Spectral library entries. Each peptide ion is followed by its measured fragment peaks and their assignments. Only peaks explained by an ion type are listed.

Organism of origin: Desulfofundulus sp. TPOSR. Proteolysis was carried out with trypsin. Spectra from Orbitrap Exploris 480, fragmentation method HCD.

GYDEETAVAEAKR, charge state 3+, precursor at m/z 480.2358
101.108(5) "imm(K)"
102.056(6) "imm(E)"
136.076(54) "imm(Y)"
175.120(16) "y1"
193.098(100) "a2"
221.093(13) "b2"
336.124(4) "b3"
372.723(5) "y7 2+"
374.122(10) "int(DEE)"
374.252(6) "y3"
423.248(10) "y8 2+"
487.770(7) "y9 2+"
503.292(14) "y4"
543.288(8) "y10-H2O 2+"
552.292(5) "y10 2+"
574.332(47) "y5"
609.802(21) "y11 2+"
673.401(32) "y6"
744.445(24) "y7"
845.487(21) "y8"
974.535(8) "y9"
Estimated confidence: very high

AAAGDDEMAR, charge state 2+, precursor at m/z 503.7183
101.072(6) "int(AG-CO)"
115.087(68) "a2"
129.067(10) "int(AG)"
143.082(73) "b2"
173.058(2) "int(GD)"
175.120(13) "y1"
200.104(2) "int(AAG)"
214.120(9) "b3"
229.132(2) "y2-NH3"
244.094(7) "int(AGD)"
246.157(7) "y2"
288.084(2) "int(GDD)"
315.131(2) "int(AAGD)"
368.649(2) "y6 2+"
377.199(14) "y3"
423.676(2) "y8-H2O 2+"
432.683(5) "y8 2+"
506.240(22) "y4"
621.270(36) "y5"
736.296(28) "y6"
793.317(98) "y7"
846.347(2) "y8-H2O"
847.334(3) "y8-NH3"
864.356(100) "y8"
935.385(6) "y9"
Estimated confidence: very high